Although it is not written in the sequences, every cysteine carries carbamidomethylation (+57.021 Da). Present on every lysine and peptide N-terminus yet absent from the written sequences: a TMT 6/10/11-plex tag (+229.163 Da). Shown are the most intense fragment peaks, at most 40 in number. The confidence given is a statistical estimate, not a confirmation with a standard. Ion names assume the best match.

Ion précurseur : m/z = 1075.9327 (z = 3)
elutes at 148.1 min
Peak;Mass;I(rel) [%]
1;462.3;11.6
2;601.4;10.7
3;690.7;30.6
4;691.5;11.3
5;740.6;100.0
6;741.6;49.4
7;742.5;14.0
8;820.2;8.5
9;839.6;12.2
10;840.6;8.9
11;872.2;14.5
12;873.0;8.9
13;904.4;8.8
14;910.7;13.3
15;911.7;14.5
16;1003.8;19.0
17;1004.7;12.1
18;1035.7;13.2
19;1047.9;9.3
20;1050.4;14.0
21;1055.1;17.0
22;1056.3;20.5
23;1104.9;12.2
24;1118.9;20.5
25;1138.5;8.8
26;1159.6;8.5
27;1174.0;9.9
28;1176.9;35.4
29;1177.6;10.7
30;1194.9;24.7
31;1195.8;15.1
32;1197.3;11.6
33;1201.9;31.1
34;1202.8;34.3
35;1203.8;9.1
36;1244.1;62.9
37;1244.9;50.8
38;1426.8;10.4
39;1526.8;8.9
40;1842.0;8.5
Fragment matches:
601.4: y10++ or a4+
690.7: b10++
740.6: y5+
741.6: y5+ isotope
839.6: y6+
910.7: y7+
1003.8: b7+
1004.7: b7+ isotope
1047.9: y8+
1104.9: y9+
1201.9: y10+
1244.1: b21++
1526.8: b11+
Leading candidate: GTLQQFVDNFFQSVLAPGHAVPPAVK [0.90]
PTMs: only the fixed ones; Chemical formula: C145[13C]8H235N35[15N]2O39; Calculated mass: 3224.7752 Da; Mass error: +0.3 ppm; Matched intensity: 47%; Bond coverage: 9 of 25; Protein: Plexin-B2 (PLXNB2, O15031); Order taken from the database: G1-V7, D8-F10, Q12-A16, P22-K26

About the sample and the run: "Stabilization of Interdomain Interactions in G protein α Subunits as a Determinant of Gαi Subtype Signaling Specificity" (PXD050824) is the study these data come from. The sample comes from Homo sapiens. Digestion was done with trypsin. How were the spectra acquired? On Orbitrap Fusion, using CID. Fragment masses are of low resolution, good to about 0.5 m/z.